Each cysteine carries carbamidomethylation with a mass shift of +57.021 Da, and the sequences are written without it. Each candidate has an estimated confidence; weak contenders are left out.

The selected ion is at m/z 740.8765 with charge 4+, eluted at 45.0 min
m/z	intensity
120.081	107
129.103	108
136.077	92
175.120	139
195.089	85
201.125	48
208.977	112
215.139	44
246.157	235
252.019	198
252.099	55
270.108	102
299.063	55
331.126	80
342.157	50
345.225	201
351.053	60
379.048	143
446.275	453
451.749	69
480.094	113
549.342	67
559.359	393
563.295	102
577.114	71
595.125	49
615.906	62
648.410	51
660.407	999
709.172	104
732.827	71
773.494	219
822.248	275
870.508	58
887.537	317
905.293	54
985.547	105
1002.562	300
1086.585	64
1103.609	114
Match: TSNM[Oxidation]THLEAQNRIKGCTDNLTLTVAR, probability 90%
Elemental formula: C120H206N40O43S2 | Theoretical neutral mass: 2959.4604 Da | Cleavages seen: 10 of 25 | Order not fixed by the main ion series: T1-C16
Matched peaks:
y1	175.120
internal-TV	201.125
internal-LT	215.139
y2	246.157
internal-TDN	331.126
y3	345.225
y4	446.275
y5	559.359
y6	660.407
y7	773.494
y8-NH3	870.508
y8	887.537
y9	1002.562
y10-NH3	1086.585
y10	1103.609

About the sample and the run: Organism of origin: Homo sapiens. The data were collected using HCD fragmentation.